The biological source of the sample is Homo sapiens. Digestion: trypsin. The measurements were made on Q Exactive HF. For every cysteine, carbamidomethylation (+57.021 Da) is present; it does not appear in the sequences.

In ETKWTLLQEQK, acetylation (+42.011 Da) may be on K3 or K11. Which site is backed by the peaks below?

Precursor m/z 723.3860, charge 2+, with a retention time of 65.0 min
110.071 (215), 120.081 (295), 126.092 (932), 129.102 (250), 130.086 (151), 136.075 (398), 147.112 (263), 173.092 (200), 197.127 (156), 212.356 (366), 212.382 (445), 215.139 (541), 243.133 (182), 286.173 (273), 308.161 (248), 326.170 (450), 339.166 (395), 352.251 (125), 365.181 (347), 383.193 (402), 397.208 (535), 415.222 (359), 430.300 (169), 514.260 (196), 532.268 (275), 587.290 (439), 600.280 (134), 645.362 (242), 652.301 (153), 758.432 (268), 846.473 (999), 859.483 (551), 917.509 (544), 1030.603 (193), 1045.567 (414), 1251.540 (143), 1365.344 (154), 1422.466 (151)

Take b4 at 587.290, y7 at 859.483 and y8 at 1045.567: this evidence fits K3 and not K11. So it is K3: ETK(+42.01)WTLLQEQK.

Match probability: 99%
Ions assigned: 126.092: imm. K(ac)-NH3; 129.102: y1-H2O; 130.086: y1-NH3; 147.112: y1; 383.193: b3-H2O; 514.260: y4-H2O; 532.268: y4; 587.290: b4; 645.362: y5; 758.432: y6; 859.483: y7; 1045.567: y8